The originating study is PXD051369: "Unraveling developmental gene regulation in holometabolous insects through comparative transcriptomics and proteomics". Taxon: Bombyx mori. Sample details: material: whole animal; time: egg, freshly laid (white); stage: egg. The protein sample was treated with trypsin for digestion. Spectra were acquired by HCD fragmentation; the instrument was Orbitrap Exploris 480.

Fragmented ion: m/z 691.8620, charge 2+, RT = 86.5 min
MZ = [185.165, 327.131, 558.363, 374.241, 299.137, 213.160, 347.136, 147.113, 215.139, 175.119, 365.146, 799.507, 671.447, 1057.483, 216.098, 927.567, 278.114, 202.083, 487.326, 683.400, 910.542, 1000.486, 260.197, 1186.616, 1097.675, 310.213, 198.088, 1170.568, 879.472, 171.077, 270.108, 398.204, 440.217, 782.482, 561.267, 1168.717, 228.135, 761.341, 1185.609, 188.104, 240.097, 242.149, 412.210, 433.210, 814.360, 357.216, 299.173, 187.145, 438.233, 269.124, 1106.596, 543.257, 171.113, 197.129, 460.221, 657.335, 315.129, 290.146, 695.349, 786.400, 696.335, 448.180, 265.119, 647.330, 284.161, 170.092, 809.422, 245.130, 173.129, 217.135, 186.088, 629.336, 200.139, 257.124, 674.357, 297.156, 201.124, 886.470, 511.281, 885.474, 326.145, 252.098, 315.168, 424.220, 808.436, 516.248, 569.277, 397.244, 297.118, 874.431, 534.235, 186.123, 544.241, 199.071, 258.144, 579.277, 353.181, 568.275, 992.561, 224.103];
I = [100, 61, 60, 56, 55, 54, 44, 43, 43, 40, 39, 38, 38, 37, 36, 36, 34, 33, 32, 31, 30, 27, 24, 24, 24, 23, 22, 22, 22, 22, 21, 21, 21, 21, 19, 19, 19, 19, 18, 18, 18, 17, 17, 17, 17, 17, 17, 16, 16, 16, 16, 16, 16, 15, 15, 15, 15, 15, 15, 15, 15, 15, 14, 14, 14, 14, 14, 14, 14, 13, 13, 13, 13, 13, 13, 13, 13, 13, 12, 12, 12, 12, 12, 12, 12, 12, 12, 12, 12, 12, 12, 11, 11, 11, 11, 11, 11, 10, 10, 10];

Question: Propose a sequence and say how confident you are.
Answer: LVIGSVNMMYQK [firm]

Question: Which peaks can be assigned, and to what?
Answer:
* 147.11 = y1
* 185.17 = a2
* 213.16 = b2
* 258.14 = y2-17
* 438.23 = y3
* 569.28 = y4
* 814.36 = y6
* 1057.48 = y9
* 1170.57 = y10

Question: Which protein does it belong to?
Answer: Serpin-5 (692688, Q6Q2D5), residues 204 to 215.

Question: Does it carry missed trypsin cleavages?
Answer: Missed sites: 0.

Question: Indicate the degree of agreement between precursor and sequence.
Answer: theoretical_mz=691.8622; error=-0.2 ppm.

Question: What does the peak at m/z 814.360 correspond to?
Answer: Ion: y6. m/z: 814.360. Corresponds to the last 6 residues (NMMYQK), charge 1+.